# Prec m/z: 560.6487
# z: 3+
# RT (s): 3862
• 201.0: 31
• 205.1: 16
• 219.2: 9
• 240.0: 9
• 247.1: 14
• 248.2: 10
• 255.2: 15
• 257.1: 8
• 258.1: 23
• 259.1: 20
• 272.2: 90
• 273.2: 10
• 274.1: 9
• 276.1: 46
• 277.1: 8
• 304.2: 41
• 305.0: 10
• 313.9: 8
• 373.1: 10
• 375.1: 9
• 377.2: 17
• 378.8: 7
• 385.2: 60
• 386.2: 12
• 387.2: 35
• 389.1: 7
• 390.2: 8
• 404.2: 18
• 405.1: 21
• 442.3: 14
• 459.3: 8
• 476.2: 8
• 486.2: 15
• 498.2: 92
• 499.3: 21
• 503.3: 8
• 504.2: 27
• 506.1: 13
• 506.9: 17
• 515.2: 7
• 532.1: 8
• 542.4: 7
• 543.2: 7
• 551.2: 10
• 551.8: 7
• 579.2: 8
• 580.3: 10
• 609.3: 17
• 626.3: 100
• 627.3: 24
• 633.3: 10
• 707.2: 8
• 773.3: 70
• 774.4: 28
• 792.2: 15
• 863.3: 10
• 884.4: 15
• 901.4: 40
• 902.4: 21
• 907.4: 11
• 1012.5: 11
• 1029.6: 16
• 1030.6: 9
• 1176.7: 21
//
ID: SIGFVFQQFQLLPR
Probability: 0.99
Modified residues: none
Explained intensity: 67%
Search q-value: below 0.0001
Source protein: Uncharacterized ABC transporter ATP-binding protein YknY (yknY, O31711)
Protein's organism: Bacillus subtilis
Measured neutral mass: 1678.924 Da
Order not shown by the fragments: S1-I2, P13-R14
Identified fragments: [(272.2, "y2"), (385.2, "y3"), (498.2, "y4"), (626.3, "y5"), (773.3, "y6"), (901.4, "y7"), (1029.6, "y8"), (515.2, "y8^2+"), (1176.7, "y9"), (201.0, "b2"), (258.1, "b3"), (405.1, "b4"), (504.2, "b5"), (390.2, "b7^2+"), (907.4, "b8"), (609.3, "y5-NH3"), (884.4, "y7-NH3"), (1012.5, "y8-NH3"), (240.0, "b3-H2O"), (486.2, "b5-H2O"), (633.3, "b6-H2O"), (377.2, "a4"), (387.2, "y6^2+ or b4-H2O"), (386.2, "y3 M+1"), (499.3, "y4 M+1"), (627.3, "y5 M+1"), (774.4, "y6 M+1"), (902.4, "y7 M+1"), (1030.6, "y8 M+1")]

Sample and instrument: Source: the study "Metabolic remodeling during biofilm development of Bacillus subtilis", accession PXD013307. The sample under study is from Bacillus subtilis subsp. subtilis NCIB 3610 = ATCC 6051 = DSM 10. Experimental condition: strain: NCIB 3610; material: pellicle biofilm cells; time: 32 h. The proteins were cleaved with trypsin. For these spectra the fragmentation method was HCD. MS2 resolution: low (0.5 m/z tolerance).